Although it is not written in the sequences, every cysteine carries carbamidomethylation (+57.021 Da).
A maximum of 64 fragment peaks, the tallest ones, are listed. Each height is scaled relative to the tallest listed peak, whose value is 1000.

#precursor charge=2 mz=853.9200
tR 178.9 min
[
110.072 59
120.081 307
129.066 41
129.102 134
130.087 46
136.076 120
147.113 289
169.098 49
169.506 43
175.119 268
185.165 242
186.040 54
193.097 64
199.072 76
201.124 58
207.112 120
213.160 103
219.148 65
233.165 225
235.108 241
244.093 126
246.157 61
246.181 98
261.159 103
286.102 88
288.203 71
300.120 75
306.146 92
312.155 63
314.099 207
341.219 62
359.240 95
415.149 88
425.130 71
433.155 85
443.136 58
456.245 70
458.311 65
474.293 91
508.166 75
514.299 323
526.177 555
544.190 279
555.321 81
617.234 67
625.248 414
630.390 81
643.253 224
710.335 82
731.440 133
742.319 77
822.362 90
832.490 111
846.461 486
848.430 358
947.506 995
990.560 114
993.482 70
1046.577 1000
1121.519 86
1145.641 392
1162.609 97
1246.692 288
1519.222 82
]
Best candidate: EN[Deamidated]SETVVTGSLDDLVK
Estimated probability: 99%
Formula: C71H119N17O31
Cleavages seen: 8 of 15
From protein: Superkiller complex protein 8 (SKIC8, Q9GZS3)
Residues: 30-45
Species: Homo sapiens
Residues whose order the peaks leave open: E1-E4, G9-D12, D13-L14
Annotated peaks: 147.113 y1 | 246.181 y2 | 474.293 y4 | 846.461 y8 | 947.506 y9 | 1046.577 y10 | 1145.641 y11 | 1246.692 y12 | 129.102 y1-H2O | 130.087 y1-NH3 | 314.099 b3-H2O | 544.190 b5-H2O | 643.253 b6-H2O | 742.319 b7-H2O | 185.165 int(LV-CO) | 201.124 int(TV) | 213.160 int(LV) | 433.155 int(N[Deamidated]SET)

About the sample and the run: Sample origin: Homo sapiens. Sample conditions: strain: HEK293T; material: cells; method: Q Exactive, data-dependent MS/MS. Digested with trypsin. The fragments were produced by HCD.